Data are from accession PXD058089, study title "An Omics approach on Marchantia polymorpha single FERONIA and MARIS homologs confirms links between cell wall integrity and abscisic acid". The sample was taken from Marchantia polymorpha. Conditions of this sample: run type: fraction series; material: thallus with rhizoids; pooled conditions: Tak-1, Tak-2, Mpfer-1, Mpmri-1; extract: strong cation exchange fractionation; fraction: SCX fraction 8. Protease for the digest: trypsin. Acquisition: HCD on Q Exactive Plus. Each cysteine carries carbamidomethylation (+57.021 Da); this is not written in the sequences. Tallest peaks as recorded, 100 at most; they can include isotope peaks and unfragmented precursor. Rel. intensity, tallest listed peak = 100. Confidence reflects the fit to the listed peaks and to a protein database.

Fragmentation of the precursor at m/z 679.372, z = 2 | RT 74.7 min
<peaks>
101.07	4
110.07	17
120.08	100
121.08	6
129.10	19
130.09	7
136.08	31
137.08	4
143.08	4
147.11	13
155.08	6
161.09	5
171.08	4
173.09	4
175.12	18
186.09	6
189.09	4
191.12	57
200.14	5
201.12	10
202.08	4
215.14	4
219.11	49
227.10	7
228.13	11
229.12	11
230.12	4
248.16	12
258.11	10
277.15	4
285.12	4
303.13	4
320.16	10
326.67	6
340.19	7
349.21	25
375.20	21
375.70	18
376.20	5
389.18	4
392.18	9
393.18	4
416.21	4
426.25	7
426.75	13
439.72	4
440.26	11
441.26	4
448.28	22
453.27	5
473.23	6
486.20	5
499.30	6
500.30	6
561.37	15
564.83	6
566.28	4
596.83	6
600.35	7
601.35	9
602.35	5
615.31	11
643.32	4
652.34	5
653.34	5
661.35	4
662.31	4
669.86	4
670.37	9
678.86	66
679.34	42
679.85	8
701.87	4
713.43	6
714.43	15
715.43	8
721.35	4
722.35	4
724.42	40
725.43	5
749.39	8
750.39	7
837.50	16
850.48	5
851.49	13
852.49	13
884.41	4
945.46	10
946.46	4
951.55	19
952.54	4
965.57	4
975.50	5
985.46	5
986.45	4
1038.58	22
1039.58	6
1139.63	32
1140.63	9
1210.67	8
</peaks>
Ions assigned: 120.08 Imm-F | 121.08 Imm-F isotope | 129.10 y1-H2O | 130.09 y1-NH3 | 136.08 Imm-Y | 137.08 Imm-Y isotope | 147.11 y1 | 155.08 AT-H2O internal | 161.09 TS-CO internal | 171.08 TS-H2O internal | 173.09 AT internal | 189.09 TS internal | 191.12 a2 | 200.14 NL-CO internal | 201.12 VT internal | 202.08 SN internal | 219.11 b2 | 228.13 NL internal | 248.16 y2 | 277.15 LY internal | 285.12 TSN-H2O internal | 303.13 TSN internal | 320.16 b3 | 349.21 y3 | 389.18 b4-H2O | 416.21 TSNL internal | 448.28 y4 | 596.83 y11-H2O^2+ | 670.37 p-H2O^2+ | 724.42 y6 | 725.43 y6 isotope | 837.50 y7 | 951.55 y8 | 952.54 y8 isotope | 1038.58 y9 | 1039.58 y9 isotope | 1139.63 y10 | 1140.63 y10 isotope | 1210.67 y11
Proposed peptide: FATSNLYIVTTK
Chance of being right: 0.99
Alternatives: none found
Modifications: none | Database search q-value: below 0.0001
Probable second peptide in the scan: DLYLHLTPVQR [z=2] - 175.12 y1 | 229.12 b2 | 392.18 b3 | 499.30 y4 | 600.35 y5 | 713.43 y6 | 850.48 y7